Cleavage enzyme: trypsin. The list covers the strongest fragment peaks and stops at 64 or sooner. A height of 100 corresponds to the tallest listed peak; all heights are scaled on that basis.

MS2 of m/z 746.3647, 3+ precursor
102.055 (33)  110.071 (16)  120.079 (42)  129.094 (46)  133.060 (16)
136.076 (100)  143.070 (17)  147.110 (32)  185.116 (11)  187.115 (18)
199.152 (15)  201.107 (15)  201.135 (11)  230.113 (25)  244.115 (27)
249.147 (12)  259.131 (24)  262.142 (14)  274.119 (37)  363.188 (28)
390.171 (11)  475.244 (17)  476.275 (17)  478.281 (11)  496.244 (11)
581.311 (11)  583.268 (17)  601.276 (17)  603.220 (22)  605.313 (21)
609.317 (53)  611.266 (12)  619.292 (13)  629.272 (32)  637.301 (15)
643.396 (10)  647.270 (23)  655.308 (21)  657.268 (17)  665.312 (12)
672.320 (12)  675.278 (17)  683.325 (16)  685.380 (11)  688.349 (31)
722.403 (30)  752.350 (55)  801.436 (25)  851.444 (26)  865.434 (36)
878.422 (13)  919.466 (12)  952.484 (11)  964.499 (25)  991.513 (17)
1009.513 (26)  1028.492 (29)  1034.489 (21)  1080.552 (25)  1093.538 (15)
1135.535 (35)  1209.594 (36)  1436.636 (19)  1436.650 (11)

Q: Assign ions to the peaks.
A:
147.110  y1 +K
262.142  y2 +D
363.188  y3 +T
476.275  y4 +L
605.313  y5 +E
752.350  y6 +M(ox)
865.434  y7 +I
1028.492  y8 +Y
478.281  b4
609.317  b5 +M
722.403  b6 +I
851.444  b7 +E
952.484  b8 +T
1009.513  b9 +G
1080.552  b10 +A
1209.594  b11 +E
688.349  y6-CH4SO
801.436  y7-CH4SO
964.499  y8-CH4SO
1093.538  y9-CH4SO
991.513  b9-H2O
230.113  TGA internal
390.171  IM(ox)E internal
102.055  E immonium
110.071  H immonium
136.076  Y immonium

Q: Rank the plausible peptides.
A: ILNHMIETGAEYIM(ox)ELTDK
Certainty: high, 99%